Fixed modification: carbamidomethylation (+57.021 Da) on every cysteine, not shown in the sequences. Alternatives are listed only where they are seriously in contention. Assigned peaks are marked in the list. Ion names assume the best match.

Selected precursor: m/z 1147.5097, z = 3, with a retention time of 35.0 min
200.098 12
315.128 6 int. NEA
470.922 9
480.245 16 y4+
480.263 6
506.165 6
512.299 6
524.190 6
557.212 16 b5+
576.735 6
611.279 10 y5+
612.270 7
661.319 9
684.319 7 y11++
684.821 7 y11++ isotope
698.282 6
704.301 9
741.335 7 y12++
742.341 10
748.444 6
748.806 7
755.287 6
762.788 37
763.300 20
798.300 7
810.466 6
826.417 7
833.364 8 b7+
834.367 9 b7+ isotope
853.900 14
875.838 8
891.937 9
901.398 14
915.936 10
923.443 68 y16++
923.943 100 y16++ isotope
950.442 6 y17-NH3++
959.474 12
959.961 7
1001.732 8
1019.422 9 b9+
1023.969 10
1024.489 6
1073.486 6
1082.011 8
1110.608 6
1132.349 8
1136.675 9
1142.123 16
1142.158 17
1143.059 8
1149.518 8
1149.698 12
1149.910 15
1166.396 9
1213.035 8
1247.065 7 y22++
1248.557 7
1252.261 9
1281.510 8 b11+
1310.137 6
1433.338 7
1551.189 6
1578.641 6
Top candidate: NPTDEYLDAMMNEAPGPINFTM[+15.9949]FLTMFGEK
Match probability: 0.85
PTMs: oxidation on M22
Molecular formula: C152H226N34O49S4
Monoisotopic mass: 3439.5121 Da
Precursor error: -1.4 ppm
Matched intensity: 38%
Backbone bonds with an ion: 10 of 29
From protein: Myosin regulatory light chain 12A (MYL12A, P19105)
Residues: 63-92
Organism: Homo sapiens
Stretches of unproven order: N1-E5, Y6-L7, N12-A14, P15-I18, F20-T25, F27-K30

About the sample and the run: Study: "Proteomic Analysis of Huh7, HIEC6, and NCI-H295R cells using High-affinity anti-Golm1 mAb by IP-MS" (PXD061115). The sample was prepared from Homo sapiens. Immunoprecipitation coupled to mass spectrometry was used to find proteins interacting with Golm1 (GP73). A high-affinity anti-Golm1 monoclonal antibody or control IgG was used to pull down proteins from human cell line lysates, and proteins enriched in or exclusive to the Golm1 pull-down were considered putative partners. The protein sample was treated with trypsin for digestion. Instrument | Bruker Daltonics timsTOF series.